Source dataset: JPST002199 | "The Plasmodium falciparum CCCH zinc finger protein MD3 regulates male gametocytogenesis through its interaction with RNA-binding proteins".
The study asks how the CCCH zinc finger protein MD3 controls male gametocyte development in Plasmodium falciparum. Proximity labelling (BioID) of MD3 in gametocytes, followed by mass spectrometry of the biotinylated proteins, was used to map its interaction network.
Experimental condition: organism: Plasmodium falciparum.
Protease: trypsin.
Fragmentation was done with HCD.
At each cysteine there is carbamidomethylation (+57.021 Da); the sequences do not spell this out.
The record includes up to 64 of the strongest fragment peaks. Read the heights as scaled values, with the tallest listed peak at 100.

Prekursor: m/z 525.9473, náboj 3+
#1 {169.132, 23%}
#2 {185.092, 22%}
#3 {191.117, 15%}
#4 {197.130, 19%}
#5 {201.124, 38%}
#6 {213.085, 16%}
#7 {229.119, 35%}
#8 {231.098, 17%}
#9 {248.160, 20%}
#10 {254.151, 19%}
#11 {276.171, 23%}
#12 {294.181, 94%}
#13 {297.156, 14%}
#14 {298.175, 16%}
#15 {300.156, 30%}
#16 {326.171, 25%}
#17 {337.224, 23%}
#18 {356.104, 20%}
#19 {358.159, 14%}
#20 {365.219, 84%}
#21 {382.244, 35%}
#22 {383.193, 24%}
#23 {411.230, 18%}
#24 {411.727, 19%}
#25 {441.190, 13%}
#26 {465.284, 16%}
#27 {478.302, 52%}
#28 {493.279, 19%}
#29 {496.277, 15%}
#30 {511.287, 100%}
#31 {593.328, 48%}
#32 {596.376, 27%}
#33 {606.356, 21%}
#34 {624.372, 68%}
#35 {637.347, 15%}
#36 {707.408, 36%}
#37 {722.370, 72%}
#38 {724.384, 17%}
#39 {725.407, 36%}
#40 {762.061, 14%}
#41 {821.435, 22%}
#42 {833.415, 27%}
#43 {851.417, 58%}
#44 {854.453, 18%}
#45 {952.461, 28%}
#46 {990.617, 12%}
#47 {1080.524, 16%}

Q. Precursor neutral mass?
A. 1574.820 Da, i.e. (m/z − 1.00728) × 3.

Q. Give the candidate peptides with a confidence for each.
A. KGPVELTEEDIAFK - 99%

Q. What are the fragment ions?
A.
- 294.181: y2 +FK
- 365.219: y3 +A
- 478.302: y4 +I
- 593.328: y5 +D
- 722.370: y6 +E
- 851.417: y7 +E
- 952.461: y8 +T
- 382.244: b4
- 511.287: b5 +E
- 624.372: b6 +L
- 854.453: b8 +TE
- 276.171: y2-18
- 493.279: b5-18
- 606.356: b6-18
- 707.408: b7-18
- 1080.524: b10-18
- 596.376: a6
- 169.132: internal PV-28
- 197.130: internal PV
- 201.124: internal VE-28
- 213.085: internal TE-18
- 229.119: internal VE
- 231.098: internal TE
- 254.151: internal GPV
- 300.156: internal DIA
- 326.171: internal PVE
- 358.159: internal EDI
- 383.193: internal GPVE

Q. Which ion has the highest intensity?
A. The peak at m/z 511.287 is b5: the first 5 residues (KGPVE), charge 1+.

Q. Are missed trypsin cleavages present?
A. Cleavage did not occur after K1; the total is 1.

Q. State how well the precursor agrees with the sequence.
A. Calculation gives m/z 525.9470, hence an error of +0.6 ppm.